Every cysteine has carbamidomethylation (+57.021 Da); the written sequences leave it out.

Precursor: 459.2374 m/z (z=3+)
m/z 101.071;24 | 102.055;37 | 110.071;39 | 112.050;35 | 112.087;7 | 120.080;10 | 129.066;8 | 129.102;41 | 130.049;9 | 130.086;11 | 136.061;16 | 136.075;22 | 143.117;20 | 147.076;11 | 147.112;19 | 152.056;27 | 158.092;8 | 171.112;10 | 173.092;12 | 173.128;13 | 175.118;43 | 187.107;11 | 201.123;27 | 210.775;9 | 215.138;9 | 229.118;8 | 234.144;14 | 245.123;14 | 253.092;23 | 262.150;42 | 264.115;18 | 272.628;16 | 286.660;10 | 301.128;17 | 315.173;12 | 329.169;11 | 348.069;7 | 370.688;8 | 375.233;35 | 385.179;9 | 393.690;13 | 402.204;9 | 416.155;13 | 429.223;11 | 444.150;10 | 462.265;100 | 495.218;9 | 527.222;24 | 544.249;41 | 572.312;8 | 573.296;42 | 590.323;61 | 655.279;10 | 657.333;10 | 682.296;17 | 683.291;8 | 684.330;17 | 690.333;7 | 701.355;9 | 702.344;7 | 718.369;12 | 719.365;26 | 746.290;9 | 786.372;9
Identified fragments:
175.118 y(1)+
262.150 y(2)+
375.233 y(3)+
462.265 y(4)+
590.323 y(5)+
719.365 y(6)+
429.223 b(3)+
544.249 b(4)+
272.628 b(4)++
657.333 b(5)+
329.169 b(5)++
786.372 b(6)+
393.690 b(6)++
158.092 y(1)-NH3+
245.123 y(2)-NH3+
572.312 y(5)-H2O+
573.296 y(5)-NH3+
286.660 y(5)-H2O++
701.355 y(6)-H2O+
702.344 y(6)-NH3+
527.222 b(4)-NH3+
264.115 b(4)-NH3++
385.179 b(6)-NH3++
173.128 int(SL-CO)
201.123 int(SL)
229.118 int(DL)
253.092 int(HD)
301.128 int(YH)
416.155 int(YHD)
495.218 int(HDLE)
101.071 imm. Q
102.055 imm. E
110.071 imm. H
112.087 imm. R-NH3
136.075 imm. Y
Best match: KYHDLEQSLSR (99%)
Mods: none | Chemical formula: C59H94N18O20 | Monoisotopic mass: 1374.6892 Da

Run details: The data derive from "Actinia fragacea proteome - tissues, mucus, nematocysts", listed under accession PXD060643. This sample is of Actinia fragacea origin. The digestion used trypsin. What were the spectra measured on? Q Exactive HF.